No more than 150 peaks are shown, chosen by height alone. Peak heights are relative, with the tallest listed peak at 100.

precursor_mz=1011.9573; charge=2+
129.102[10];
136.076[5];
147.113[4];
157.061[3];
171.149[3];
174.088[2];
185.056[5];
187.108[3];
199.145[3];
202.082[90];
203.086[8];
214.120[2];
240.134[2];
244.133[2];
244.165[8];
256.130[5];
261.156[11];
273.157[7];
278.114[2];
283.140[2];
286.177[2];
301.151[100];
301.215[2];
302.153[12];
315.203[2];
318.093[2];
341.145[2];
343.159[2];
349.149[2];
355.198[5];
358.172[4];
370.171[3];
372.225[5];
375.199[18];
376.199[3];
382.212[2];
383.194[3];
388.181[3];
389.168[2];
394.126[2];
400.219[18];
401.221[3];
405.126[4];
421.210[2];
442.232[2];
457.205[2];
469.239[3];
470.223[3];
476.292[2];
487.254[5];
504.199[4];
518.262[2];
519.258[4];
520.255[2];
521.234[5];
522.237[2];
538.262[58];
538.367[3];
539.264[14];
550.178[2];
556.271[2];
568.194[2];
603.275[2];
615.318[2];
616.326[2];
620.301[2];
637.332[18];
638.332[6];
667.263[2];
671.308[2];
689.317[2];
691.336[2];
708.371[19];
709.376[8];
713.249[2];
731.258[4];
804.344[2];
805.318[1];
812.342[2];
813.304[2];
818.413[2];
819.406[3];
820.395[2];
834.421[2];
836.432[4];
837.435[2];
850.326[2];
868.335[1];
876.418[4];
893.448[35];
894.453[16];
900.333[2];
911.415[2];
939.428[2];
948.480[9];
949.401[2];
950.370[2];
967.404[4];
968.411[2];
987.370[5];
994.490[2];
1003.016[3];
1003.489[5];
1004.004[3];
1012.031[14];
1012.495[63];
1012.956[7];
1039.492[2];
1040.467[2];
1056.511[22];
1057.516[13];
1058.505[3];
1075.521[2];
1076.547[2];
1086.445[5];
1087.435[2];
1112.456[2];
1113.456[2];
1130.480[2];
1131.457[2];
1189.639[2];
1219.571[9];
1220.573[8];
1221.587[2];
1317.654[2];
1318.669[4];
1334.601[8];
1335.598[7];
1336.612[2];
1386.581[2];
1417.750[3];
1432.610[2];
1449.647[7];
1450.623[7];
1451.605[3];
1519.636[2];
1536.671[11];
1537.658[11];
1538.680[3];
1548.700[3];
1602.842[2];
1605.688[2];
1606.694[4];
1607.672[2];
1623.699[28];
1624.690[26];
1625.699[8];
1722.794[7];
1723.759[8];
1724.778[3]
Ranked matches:
  SNVVSSDDYYGQAVYNNK, probability 0.99
Modified residues: none
Molecular formula: C87H127N23O33
Error: +1.7 ppm
Intensity explained: 72%
Backbone bonds with an ion: 16 of 17
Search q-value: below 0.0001
From protein: histidine kinase (Celly_2692, F0RAE6)
Residues: 207-224
Taxon: Cellulophaga lytica
Residues the ladder does not order: S1-N2
Labelled peaks: 301.151 b3, 202.082 b2, 538.262 y4, 893.448 y8, 1623.699 y14, 1624.690 y14 iso1, 1056.511 y9, 708.371 y6, 637.332 y5, 375.199 y3, 400.219 b4, 894.453 y8 iso1, 539.264 y4 iso1, 1057.516 y9 iso1, 302.153 b3 iso1, 1536.671 y13, 261.156 y2, 129.102 y1-H2O, 1219.571 y10, 709.376 y6 iso1, 1220.573 y10 iso1, 1334.601 y11, 203.086 b2 iso1, 1625.699 y14 iso2, 273.157 a3, 1335.598 y11 iso1, 1449.647 y12, 638.332 y5 iso1, 487.254 b5, 185.056 b2-NH3, 372.225 a4, 521.234 y4-NH3, 136.076 imm Y, 876.418 y8-NH3, 836.432 y7, 358.172 y3-NH3, 405.126 int SSDD, 147.113 y1, 967.404 b9, 187.108 int VS, 819.406 y7-NH3, 171.149 int VV-CO, 376.199 y3 iso1, 401.221 b4 iso1, 470.223 b5-NH3, 469.239 b5-H2O, 383.194 b4-NH3, 199.145 int VV, 950.370 b9-NH3, 283.140 b3-H2O, 804.344 b8, 689.317 b7, 244.133 y2-NH3, 174.088 a2, 1386.581 b13, 1432.610 y12-NH3, 520.255 y9-NH3²⁺, 671.308 b7-H2O, 286.177 int VVS, 1130.480 b10, 522.237 y4-NH3 iso1, 1336.612 y11 iso2, 691.336 y6-NH3, 214.120 int NV, 812.342 y14²⁺, 1605.688 y14-H2O, 837.435 y7 iso1, 1039.492 y9-NH3, 318.093 int SDD, 278.114 int YN, 556.271 b6-H2O, 1221.587 y10 iso2, 1113.456 b10-NH3, 394.126 int DDY, 1519.636 y13-NH3, 349.149 int YGQ, 911.415 y16²⁺, 968.411 b9 iso1, 389.168 int VSSD, 949.401 b9-H2O, 620.301 y5-NH3, 1112.456 b10-H2O, 382.212 b4-H2O

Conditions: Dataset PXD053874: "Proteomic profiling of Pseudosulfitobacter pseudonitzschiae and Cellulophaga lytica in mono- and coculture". The study covers Cellulophaga lytica and Pseudosulfitobacter pseudonitzschiae. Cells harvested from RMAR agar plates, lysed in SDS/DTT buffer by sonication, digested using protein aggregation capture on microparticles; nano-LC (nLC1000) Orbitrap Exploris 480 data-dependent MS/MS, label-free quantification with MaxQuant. Proteins were subjected to digestion with trypsin. Fragmentation: HCD; instrument: Orbitrap Exploris 480.